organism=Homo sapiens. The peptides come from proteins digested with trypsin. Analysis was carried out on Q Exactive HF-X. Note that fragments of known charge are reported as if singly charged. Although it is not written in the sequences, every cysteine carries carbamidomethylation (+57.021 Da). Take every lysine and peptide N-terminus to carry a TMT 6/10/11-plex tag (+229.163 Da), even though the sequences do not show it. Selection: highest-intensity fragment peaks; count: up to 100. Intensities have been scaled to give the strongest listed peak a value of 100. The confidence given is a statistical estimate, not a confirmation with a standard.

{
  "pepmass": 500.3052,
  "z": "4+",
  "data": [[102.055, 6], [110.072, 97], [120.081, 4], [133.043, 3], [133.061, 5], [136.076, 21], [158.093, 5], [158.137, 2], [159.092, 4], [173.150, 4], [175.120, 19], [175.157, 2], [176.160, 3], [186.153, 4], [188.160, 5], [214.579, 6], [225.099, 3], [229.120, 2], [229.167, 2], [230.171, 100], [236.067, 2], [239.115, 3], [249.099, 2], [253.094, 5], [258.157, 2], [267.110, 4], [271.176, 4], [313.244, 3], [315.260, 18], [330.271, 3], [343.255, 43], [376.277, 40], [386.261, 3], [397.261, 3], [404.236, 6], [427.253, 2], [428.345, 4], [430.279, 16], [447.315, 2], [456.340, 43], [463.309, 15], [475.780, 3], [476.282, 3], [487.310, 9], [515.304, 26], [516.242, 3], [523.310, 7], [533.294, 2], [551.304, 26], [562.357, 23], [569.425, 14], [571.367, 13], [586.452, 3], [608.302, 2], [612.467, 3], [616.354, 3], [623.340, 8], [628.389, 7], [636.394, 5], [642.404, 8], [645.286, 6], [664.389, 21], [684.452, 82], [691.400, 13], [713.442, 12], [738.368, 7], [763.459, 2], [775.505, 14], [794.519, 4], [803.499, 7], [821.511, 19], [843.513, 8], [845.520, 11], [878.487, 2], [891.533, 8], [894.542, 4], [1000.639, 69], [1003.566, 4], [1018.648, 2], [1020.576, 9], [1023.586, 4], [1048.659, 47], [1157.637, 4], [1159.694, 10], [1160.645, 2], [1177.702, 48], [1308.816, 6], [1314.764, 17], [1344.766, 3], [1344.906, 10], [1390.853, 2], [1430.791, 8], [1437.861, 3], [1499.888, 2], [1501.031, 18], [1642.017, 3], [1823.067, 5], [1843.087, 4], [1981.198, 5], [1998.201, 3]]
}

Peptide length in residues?
10 residues in total.

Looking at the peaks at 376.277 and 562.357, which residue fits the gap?
Taking the difference yields 186.080, in agreement with tryptophan (W), residue mass 186.079.

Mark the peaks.
376.277 y1+ | 562.357 y2+ | 691.400 y3+ | 1048.659 y4+ | 1177.702 y5+ | 1314.764 y6+ | 343.255 b1+ | 456.340 b2+ | 569.425 b3+ | 684.452 b4+ | 821.511 b5+ | 475.780 b6++ | 1159.694 y5-H2O+ | 803.499 b5-H2O+ | 315.260 a1+ | 428.345 a2+ | 1998.201 p+ | 225.099 internal-DH-CO | 229.120 internal-LD | 239.115 internal-HE-CO | 249.099 internal-HE-H2O | 253.094 internal-DH | 267.110 internal-HE | 487.310 internal-EK | 616.354 internal-EKE | 102.055 imm E | 110.072 imm H | 159.092 imm W | 230.171 cleaved tag | 476.282 b6++ isotope

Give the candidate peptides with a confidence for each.
ILLDHEKEWK
P(correct): 0.99

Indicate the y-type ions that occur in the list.
y1, y2, y3, y4, y5 and y6.

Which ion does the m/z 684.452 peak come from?
m/z 684.452 is identified as b4+, representing the first 4 residues (ILLD), charge 1+.

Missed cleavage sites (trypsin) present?
1 in total, after K7.

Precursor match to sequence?
The calculated m/z is 500.3052, so the error is -0.1 ppm.